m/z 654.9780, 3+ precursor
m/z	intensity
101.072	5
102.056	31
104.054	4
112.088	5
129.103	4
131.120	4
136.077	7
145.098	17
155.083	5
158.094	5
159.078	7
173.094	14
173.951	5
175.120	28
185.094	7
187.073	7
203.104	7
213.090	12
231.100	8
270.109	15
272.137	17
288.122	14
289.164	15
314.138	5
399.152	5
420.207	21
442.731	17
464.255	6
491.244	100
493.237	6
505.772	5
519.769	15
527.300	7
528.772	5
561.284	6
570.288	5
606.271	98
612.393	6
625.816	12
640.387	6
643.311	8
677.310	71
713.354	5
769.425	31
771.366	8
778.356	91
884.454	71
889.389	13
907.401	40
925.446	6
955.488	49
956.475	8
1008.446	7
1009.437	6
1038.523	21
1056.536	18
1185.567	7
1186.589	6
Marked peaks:
* 175.120 = y1
* 289.164 = y2
* 420.207 = y3
* 491.244 = y4
* 606.271 = y5
* 677.310 = y6
* 778.356 = y7
* 907.401 = y8
* 1008.446 = y9
* 527.300 = b4
* 640.387 = b5
* 769.425 = b6
* 884.454 = b7
* 442.731 = b7++
* 955.488 = b8
* 1056.536 = b9
* 528.772 = b9++
* 158.094 = y1-NH3
* 272.137 = y2-NH3
* 889.389 = y8-H2O
* 1038.523 = b9-H2O
* 519.769 = b9-H2O++
* 145.098 = int. AT-CO
* 155.083 = int. AT-H2O
* 159.078 = int. DA-CO
* 173.094 = int. AT
* 187.073 = int. DA
* 203.104 = int. TE-CO
* 213.090 = int. TE-H2O
* 231.100 = int. TE
* 270.109 = int. DAT-H2O
* 288.122 = int. DAT
* 101.072 = imm. Q
* 102.056 = imm. E
* 104.054 = imm. M
* 112.088 = imm. R-NH3
Suggested sequence: LQRELEDATETADAMNR
Conf.: 99%
Modifications: none
Molecular formula: C78H131N25O32S
Calculated monoisotopic mass: 1961.9113 Da
Protein match: Myosin-9 (Myh9, Q8VDD5)

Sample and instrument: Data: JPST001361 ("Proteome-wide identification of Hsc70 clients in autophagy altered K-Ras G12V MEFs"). The sample analysed here came from Mus musculus. The sample: strain: mouse embryonic fibroblasts, K-Ras G12V; material: cells; extract: Hsc70 co-immunoprecipitation. Digestion: trypsin. Spectra were acquired on Q Exactive.